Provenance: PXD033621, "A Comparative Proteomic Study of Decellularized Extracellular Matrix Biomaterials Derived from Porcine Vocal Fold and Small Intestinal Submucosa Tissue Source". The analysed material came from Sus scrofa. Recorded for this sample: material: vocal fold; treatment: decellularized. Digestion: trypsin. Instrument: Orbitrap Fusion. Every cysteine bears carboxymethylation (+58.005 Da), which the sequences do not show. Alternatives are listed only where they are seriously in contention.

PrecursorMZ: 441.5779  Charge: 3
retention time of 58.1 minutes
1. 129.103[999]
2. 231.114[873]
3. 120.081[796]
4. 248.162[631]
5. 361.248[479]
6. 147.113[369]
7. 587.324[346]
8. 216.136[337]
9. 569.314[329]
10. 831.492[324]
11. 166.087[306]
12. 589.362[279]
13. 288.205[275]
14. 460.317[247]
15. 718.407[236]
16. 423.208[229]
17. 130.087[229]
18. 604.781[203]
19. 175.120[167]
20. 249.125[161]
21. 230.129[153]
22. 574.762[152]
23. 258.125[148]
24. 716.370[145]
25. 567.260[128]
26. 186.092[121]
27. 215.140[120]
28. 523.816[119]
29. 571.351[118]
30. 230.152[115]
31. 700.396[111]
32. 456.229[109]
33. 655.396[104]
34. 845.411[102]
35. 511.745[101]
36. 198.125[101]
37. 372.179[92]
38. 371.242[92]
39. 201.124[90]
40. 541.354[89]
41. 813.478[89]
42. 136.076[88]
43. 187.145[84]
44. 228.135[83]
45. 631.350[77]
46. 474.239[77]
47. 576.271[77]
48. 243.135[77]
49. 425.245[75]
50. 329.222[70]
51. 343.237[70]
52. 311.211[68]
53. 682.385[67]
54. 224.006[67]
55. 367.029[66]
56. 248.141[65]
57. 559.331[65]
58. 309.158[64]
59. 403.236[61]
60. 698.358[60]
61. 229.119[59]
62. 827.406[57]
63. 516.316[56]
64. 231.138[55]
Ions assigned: y1-H2O 129.103; imm. F 120.081; y2 248.162; y3 361.248; y1 147.113; b5-H2O 587.324; internal-SK 216.136; y7 831.492; y5 589.362; y4 460.317; y6 718.407; b7-H2O(2+) 423.208; y1-NH3 130.087; a2 249.125; b6-H2O 716.370; internal-LT 215.140; y9(2+) 523.816; y5-H2O 571.351; y2-H2O 230.152; y6-H2O 700.396; b7-H2O 845.411; internal-SK-H2O 198.125; internal-LEE 372.179; internal-EV-CO 201.124; y7-H2O 813.478; internal-LT-CO 187.145; b4-H2O 474.239; internal-LE 243.135; internal-SKL 329.222; y3-H2O 343.237; internal-SKL-H2O 311.211; internal-EV 229.119; y2-NH3 231.138
Peptide: EFSKLEEVLTK
Match probability: 99%
Modifications: none
Monoisotopic mass: 1321.7129 Da
Precursor mass error: -0.8 ppm
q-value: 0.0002
Residues the ladder does not order: E1-F2, S3-K4